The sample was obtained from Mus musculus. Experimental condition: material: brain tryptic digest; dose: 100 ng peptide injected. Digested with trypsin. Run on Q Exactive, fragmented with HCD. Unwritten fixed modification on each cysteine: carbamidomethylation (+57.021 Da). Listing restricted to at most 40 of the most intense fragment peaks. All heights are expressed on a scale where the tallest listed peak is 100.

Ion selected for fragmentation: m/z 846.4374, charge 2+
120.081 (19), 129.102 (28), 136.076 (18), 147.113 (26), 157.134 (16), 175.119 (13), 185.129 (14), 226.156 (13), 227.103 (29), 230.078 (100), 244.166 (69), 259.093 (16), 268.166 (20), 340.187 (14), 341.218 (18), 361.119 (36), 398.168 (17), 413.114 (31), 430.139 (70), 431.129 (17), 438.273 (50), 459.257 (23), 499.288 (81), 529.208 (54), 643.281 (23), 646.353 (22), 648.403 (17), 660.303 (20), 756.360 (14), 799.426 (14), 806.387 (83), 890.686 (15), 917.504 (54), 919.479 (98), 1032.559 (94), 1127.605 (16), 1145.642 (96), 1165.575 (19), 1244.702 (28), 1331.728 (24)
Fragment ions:
mz,ion
120.081,immonium F
129.102,y1-H2O
147.113,y1
226.156,y2-H2O
230.078,b2
244.166,y2
361.119,b3
430.139,b4-H2O
499.288,y5
529.208,b5-H2O
643.281,b6-NH3
646.353,y6
660.303,b6
756.360,b7-NH3
806.387,y7
919.479,y8
1032.559,y9
1145.642,y10
1244.702,y11
Putative IDs:
1. DNMSVILICFPSAPK | 0.99
Modifications: only the fixed ones | Theoretical neutral mass: 1690.8422 Da | Share of listed intensity explained: 68% | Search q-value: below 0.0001 | Source protein: Protein phosphatase 1A (Ppm1a, P49443) | Precursor neutral mass: 1690.860 Da | Stretches of unproven order: D1-N2, P11-A13